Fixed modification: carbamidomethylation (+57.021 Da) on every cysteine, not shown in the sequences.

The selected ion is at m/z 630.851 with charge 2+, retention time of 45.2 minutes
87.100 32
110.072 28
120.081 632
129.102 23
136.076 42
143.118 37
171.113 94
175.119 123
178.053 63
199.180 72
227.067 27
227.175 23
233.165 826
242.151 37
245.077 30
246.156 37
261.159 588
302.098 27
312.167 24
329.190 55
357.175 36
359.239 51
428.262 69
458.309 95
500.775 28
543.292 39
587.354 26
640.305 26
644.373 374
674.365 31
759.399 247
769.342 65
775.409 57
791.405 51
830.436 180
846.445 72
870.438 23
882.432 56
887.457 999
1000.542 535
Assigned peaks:
mz,ion
175.119,y1 +R
246.156,y2 +A
359.239,y3 +L
458.309,y4 +V
587.354,y5 +E
644.373,y6 +G
759.399,y7 +D
830.436,y8 +A
887.457,y9 +G
1000.542,y10 +I
500.775,y10^2+
261.159,b2 +FL
870.438,y9-NH3
233.165,a2
143.118,int IG-CO
171.113,int IG
199.180,int LI-CO
227.175,int LI
242.151,int IGA
302.098,int DGE
357.175,int IGAD
120.081,F immonium
Peptide call: FLIGADGEVLAR
Estimated probability: 99%
Molecular formula: C57H93N15O17
Share of listed intensity explained: 87%
Backbone bonds with an ion: 10 of 11
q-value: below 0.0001
Species: Amycolatopsis mediterranei

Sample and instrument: Sampled organism(s): Amycolatopsis mediterranei S699. Experimental condition: material: cells. Peptides were produced with trypsin as the protease. Data acquired on Q Exactive.